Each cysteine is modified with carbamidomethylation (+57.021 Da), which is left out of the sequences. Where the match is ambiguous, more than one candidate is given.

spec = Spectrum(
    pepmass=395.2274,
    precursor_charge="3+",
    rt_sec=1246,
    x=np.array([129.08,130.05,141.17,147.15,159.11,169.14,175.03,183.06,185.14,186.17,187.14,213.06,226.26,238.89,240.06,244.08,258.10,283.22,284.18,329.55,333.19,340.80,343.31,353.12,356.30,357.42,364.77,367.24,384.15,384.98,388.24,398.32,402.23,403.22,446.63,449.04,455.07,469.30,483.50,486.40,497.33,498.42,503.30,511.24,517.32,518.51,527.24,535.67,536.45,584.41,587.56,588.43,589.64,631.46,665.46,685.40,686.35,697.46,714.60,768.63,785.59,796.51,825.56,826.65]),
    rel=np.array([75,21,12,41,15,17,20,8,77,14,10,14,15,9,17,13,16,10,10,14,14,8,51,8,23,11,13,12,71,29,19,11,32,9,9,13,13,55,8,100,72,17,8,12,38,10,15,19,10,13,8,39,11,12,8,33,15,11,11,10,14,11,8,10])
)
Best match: LVGEGPKDLQK (confidence 99%)
Calculated monoisotopic mass: 1182.6608 Da
Mass error: -0.4 ppm
Bond coverage: 7 of 10
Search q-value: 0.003
Observed mass: 1182.660 Da
Stretches of unproven order: L1-V2, G3-E4, L9-Q10
Assignments: 129.08 y1-H2O; 147.15 y1; 185.14 a2; 213.06 b2; 258.10 y2-NH3; 364.77 y6^2; 388.24 y3; 486.40 y9^2; 503.30 y4; 631.46 y5; 785.59 y7; 796.51 b8

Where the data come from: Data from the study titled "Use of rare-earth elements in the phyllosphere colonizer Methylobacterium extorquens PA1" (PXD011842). Sample organism: Methylorubrum extorquens PA1. Sample conditions: strain: PA1; material: bacterial cells. The proteins underwent trypsin digestion. Mass spectrometer: Orbitrap Fusion. Fragmentation method: HCD. Low-resolution MS/MS; allow 0.5 m/z on fragment masses.